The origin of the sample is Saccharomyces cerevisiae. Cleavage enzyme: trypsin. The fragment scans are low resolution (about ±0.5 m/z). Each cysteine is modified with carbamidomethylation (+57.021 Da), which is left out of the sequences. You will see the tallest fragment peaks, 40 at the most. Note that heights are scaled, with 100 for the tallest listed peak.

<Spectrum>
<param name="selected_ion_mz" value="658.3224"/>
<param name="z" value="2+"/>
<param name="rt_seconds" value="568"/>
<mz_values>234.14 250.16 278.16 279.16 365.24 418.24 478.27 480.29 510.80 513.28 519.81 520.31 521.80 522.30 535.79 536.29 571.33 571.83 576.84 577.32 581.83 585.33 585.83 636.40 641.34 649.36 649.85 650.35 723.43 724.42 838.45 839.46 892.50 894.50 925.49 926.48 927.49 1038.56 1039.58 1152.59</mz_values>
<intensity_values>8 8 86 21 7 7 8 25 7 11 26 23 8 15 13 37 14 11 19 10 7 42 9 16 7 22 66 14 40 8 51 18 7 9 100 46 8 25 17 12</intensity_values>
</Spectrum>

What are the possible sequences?
1) YNISDSRPHVQ [confident]

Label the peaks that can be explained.
250.16 -> a2, 278.16 -> b2, 365.24 -> y3-H2O, 478.27 -> b4, 480.29 -> y4, 510.80 -> y9-H2O^2, 519.81 -> y9^2, 535.79 -> b9^2, 585.33 -> b10^2, 636.40 -> y5, 649.36 -> p-H2O^2, 723.43 -> y6, 724.42 -> y6 13C, 838.45 -> y7, 839.46 -> y7 13C, 925.49 -> y8, 926.48 -> y8 13C, 1038.56 -> y9, 1039.58 -> y9 13C, 1152.59 -> y10

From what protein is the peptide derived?
Phospholipid-transporting ATPase DRS2 (DRS2, P39524), residues 1244 to 1254.

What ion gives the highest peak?
m/z 925.49 is due to y8, that is, the last 8 residues (SDSRPHVQ), charge 1+.

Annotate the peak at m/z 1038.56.
The peak at m/z 1038.56 is assigned to y9, which represents the last 9 residues (ISDSRPHVQ), charge 1+.